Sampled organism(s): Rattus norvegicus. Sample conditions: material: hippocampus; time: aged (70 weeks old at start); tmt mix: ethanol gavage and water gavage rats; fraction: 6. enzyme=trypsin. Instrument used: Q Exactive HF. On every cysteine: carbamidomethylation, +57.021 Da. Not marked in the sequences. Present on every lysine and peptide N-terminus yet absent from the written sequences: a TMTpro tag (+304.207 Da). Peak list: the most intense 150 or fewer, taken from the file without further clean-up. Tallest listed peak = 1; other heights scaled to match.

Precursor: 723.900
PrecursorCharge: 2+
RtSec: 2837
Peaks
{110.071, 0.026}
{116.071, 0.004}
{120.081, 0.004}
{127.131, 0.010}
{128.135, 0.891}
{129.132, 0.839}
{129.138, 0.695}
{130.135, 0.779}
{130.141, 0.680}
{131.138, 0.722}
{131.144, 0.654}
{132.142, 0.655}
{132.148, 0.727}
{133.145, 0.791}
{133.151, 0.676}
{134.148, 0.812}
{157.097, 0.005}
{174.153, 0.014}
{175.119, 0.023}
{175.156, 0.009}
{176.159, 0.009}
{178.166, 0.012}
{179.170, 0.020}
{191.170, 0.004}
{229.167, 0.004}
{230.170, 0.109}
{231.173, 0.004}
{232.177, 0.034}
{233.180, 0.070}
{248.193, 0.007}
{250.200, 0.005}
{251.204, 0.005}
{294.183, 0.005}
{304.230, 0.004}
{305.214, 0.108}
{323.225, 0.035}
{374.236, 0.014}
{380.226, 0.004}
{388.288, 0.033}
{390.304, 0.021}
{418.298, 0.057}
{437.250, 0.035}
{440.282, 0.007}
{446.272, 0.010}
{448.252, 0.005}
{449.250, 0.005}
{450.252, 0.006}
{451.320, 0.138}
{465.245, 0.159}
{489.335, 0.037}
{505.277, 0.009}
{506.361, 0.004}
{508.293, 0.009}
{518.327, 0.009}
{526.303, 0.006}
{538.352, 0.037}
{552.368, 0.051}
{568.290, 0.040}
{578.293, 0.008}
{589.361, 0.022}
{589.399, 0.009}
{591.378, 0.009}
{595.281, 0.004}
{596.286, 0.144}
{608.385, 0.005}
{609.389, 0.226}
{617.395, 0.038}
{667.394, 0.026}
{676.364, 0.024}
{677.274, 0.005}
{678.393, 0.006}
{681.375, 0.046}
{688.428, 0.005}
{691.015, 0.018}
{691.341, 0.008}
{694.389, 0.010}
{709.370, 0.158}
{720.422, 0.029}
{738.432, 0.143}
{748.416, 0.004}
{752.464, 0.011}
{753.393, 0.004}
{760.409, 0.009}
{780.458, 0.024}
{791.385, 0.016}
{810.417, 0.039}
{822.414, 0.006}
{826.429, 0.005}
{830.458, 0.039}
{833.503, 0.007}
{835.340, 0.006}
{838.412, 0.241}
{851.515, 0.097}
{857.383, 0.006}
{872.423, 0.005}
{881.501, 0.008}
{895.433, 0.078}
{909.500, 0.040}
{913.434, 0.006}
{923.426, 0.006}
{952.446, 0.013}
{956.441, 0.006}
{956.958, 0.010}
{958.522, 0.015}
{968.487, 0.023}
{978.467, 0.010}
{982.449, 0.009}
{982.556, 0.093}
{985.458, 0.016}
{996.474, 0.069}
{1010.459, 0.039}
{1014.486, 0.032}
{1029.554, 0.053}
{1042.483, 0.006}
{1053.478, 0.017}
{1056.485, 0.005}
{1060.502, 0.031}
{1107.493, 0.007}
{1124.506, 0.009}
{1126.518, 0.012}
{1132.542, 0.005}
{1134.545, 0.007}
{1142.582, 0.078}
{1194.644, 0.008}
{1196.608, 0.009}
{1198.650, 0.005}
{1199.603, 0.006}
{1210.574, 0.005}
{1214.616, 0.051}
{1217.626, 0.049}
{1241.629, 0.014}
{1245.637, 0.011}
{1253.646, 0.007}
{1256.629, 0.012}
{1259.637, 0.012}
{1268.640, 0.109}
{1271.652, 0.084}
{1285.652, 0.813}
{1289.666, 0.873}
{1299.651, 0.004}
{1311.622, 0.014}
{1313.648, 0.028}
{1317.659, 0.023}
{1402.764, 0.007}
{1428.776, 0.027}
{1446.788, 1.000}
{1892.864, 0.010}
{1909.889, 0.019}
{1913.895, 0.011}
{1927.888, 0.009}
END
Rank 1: CMLEGTK
Probability correct: 99%
Modified residues: only the fixed ones | Molecular formula: C49[13C]14H109N11[15N]4O18S2 | Monoisotopic mass: 1445.7868 Da | Share of listed intensity explained: 76% | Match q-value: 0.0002 | Protein match: SPARC-like protein 1 (Sparcl1, P24054) | Position in protein: 460-466 | Protein's organism: Rattus norvegicus | Residues whose order the peaks leave open: none
Explained peaks:
reporter 127.131
reporter 128.135
reporter 129.132
reporter 129.138
reporter 130.135
reporter 130.141
reporter 131.138
reporter 131.144
reporter 132.142
reporter 132.148
reporter 133.145
reporter 133.151
reporter 134.148
cleaved tag 305.214
a1+ 437.250
y1+ 451.320
b1+ 465.245
y2+ 552.368
a2+ 568.290
y3-H2O+ 591.378
b2+ 596.286
y3+ 609.389
a3+ 681.375
b3+ 709.370
y4-H2O+ 720.422
y4+ 738.432
a4+ 810.417
y5-H2O+ 833.503
b4+ 838.412
y5+ 851.515
b5+ 895.433
a6+ 968.487
b6-H2O+ 978.467
y6+ 982.556
b6+ 996.474
precursor+ 1446.788
Probable second peptide in the scan: LAQYESK/2 at m/z 723.93, with b2+ 489.335, y2+ 538.352, b3+ 617.395, y3+ 667.394, b4+ 780.458, y4+ 830.458, b5+ 909.500, y5+ 958.522, y6+ 1029.554